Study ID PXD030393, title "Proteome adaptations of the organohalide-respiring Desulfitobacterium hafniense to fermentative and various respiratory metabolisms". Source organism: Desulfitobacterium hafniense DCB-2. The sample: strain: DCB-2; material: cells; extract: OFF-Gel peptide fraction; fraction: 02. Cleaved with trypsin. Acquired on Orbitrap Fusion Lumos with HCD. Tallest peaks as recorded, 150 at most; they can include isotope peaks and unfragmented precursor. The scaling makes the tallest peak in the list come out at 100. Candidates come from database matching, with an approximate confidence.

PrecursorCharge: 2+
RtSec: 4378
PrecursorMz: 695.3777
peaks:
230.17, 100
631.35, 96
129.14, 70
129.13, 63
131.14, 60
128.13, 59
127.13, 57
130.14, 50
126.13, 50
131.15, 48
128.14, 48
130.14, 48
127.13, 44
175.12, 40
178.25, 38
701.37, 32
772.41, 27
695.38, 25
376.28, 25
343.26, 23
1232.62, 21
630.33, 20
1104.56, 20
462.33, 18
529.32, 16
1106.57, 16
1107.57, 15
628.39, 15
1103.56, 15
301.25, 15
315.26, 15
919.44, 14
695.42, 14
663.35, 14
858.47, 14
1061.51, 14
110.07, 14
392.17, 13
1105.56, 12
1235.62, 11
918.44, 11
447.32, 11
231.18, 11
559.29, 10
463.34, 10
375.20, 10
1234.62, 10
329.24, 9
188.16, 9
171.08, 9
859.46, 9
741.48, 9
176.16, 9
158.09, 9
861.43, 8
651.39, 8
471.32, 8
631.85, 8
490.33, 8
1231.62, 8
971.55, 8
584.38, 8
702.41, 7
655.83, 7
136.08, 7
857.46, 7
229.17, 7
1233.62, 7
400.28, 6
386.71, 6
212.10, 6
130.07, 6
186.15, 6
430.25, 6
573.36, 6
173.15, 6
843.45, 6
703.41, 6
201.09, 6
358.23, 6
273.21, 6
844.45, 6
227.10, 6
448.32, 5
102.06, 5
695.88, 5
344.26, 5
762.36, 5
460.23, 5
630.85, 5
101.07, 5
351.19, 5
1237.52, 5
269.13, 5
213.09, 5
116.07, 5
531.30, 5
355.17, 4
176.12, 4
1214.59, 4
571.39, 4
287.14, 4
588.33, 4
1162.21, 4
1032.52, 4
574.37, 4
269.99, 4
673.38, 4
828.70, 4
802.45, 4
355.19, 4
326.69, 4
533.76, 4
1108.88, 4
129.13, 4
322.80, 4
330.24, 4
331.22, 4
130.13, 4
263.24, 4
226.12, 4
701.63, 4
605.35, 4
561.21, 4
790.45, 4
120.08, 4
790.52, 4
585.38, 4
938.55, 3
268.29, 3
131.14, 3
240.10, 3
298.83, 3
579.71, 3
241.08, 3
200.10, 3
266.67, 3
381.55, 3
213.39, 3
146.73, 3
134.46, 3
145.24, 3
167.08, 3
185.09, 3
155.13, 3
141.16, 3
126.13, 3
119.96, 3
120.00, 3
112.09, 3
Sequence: (+229.16)-VAEVIQEGC(+57.02)R (90%)
Monoisotopic mass: 1388.7285 Da; Mass error: +8.9 ppm; Share of listed intensity explained: 49%; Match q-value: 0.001; Organism: Desulfitobacterium hafniense
Fragment matches: Q immonium 101.07, E immonium 102.06, R-17 immonium 112.09, reporter 126.13, reporter 126.13, reporter 127.13, reporter 127.13, reporter 128.13, reporter 128.14, reporter 129.13, reporter 129.13, reporter 129.14, reporter 130.13, reporter 130.14, reporter 130.14, reporter 131.14, reporter 131.14, reporter 131.15, y1-17 158.09, y1 175.12, y1 M+1 176.12, intact tag 230.17, intact tag M+1 231.18, a1 301.25, b1 329.24, y3 392.17, b2 400.28, b3 529.32, b4 628.39, prec^2+ 695.38, prec^2+ M+1 695.88, b5 741.48, y6 762.36, y7 861.43, y9 1061.51